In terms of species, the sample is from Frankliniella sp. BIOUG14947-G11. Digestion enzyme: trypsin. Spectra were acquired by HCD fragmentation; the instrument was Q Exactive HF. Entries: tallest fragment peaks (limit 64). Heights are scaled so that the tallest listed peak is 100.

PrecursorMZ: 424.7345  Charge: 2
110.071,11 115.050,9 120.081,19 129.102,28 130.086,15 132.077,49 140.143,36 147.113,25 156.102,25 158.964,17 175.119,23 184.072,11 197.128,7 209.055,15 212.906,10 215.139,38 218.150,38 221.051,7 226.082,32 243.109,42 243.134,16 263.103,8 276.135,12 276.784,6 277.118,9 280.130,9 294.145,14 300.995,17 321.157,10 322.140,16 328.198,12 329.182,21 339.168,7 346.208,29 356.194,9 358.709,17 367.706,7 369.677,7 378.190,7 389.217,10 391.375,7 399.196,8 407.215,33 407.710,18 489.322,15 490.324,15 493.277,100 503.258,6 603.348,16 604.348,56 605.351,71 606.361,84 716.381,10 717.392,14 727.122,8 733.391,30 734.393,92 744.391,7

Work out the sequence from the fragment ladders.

At charge 2+, a precursor m/z of 424.7345 gives a neutral mass of 847.454 Da.

y series, C-terminal residue first, counted from water plus a proton (19.018):
y1 147.113: +128.095 = K
y2 218.150: +71.037 = A
y3 346.208: +128.058 = Q
y4 493.277: +147.069 = F
y5 606.361: +113.084 = L/I
Spacing between the final y ion and MH+: 242.10 = possibly N + Q

Stepping through the b ions from the N-terminus, beginning from a proton (1.007):
b2 243.109: +242.102 = possibly N + Q
b3 356.194: +113.085 = L/I
b4 503.258: +147.064 = F
How far from the last b ion to MH+ minus water? 327.19 = an unread stretch

Putting the steps together: <242.102>LFQAK. This is not a full sequence. L is written for L/I.

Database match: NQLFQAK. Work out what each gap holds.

NQ accounts for the 242.102 gap (calc. 242.102).
Calculated mass 847.455 Da; observed 847.454 Da.

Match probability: 0.98
Marked peaks: 147.113 [y1+], 218.150 [y2+], 346.208 [y3+], 493.277 [y4+], 606.361 [y5+], 243.109 [b2+], 356.194 [b3+], 503.258 [b4+], 129.102 [y1-H2O+], 130.086 [y1-NH3+], 329.182 [y3-NH3+], 717.392 [y6-NH3+], 226.082 [b2-NH3+], 339.168 [b3-NH3+], 328.198 [a3+], 389.217 [internal-QLF], 120.081 [immonium F]